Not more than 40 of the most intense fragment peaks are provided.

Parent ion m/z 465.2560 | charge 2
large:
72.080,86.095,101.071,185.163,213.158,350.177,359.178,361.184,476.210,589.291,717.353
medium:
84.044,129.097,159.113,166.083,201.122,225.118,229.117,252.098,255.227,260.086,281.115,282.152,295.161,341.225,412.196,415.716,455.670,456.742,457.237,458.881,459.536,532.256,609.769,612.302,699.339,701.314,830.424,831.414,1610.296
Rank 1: VLQIS[+27.9949]GER (confidence 90%)
Modifications: formylation on S5
Bonds covered: 5 of 7
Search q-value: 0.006
Order not fixed by the main ion series: G6-R8
Assignments:
immonium V 72.080
immonium E-H2O 84.044
immonium L/I 86.095
immonium Q 101.071
a2 185.163
internal IS[+27.9949]-CO 201.122
b2 213.158
internal IS[+27.9949] 229.117
b3 341.225
y6-H2O 2+ 350.177
y6 2+ 359.178
y3 361.184
y7 2+ 415.716
parent-NH3 2+ 456.742
y4 476.210
y5 589.291
y6-H2O 699.339
y6 717.353
y7 830.424

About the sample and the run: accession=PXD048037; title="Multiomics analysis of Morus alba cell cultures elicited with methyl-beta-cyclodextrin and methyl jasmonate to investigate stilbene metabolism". Source organism: Morus alba. The sample: material: suspension culture cells; extract: total protein, phenol extraction, tryptic digest. Peptides were generated by digestion with trypsin. Fragmentation: CID; instrument: 6550 iFunnel Q-TOF LC/MS.